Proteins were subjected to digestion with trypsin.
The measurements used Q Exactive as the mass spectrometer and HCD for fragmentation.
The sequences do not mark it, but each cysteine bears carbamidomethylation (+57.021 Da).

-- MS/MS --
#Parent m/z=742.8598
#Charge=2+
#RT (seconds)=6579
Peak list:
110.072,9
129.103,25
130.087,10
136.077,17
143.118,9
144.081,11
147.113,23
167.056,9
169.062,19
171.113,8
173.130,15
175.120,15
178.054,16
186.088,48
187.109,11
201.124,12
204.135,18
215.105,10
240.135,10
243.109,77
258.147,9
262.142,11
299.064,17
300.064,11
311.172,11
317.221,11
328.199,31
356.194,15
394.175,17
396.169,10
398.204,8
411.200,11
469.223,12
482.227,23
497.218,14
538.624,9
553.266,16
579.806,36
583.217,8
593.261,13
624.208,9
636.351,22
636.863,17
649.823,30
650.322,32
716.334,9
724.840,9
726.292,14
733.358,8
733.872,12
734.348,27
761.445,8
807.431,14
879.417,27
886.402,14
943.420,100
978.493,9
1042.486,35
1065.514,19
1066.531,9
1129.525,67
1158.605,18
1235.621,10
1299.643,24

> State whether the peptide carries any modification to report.
Yes, report oxidation on M9.

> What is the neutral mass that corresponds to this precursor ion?
1483.705 Da, where the mass equals 2 times (m/z − 1.00728).

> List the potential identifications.
GQGLSVGSM(ox)VAGYDK
Posterior probability: 99%

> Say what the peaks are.
129.103 (y1-H2O) | 130.087 (y1-NH3) | 136.077 (imm. Y) | 143.118 (internal GL-CO) | 147.113 (y1) | 169.062 (b2-NH3) | 171.113 (internal GL) | 173.130 (internal LS-CO) | 186.088 (b2) | 187.109 (internal SV) | 201.124 (internal LS) | 240.135 (internal GLS-H2O) | 243.109 (b3) | 258.147 (internal GLS) | 262.142 (y2) | 328.199 (a4) | 356.194 (b4) | 482.227 (y4) | 553.266 (y5) | 650.322 (y13^2) | 734.348 (prec-NH3^2) | 886.402 (y8) | 943.420 (y9) | 978.493 (y10-CH4SO) | 1042.486 (y10) | 1129.525 (y11) | 1299.643 (y13)

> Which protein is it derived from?
Proteasome subunit pbs-5 (pbs-5, Q9XUV0), residues 163 to 177.

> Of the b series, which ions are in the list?
b2, b3 and b4.

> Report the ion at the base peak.
m/z 943.420 is identified as y9, representing the last 9 residues (GSMVAGYDK), charge 1+.

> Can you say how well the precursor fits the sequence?
The error is +4.9 ppm relative to the theoretical m/z of 742.8561.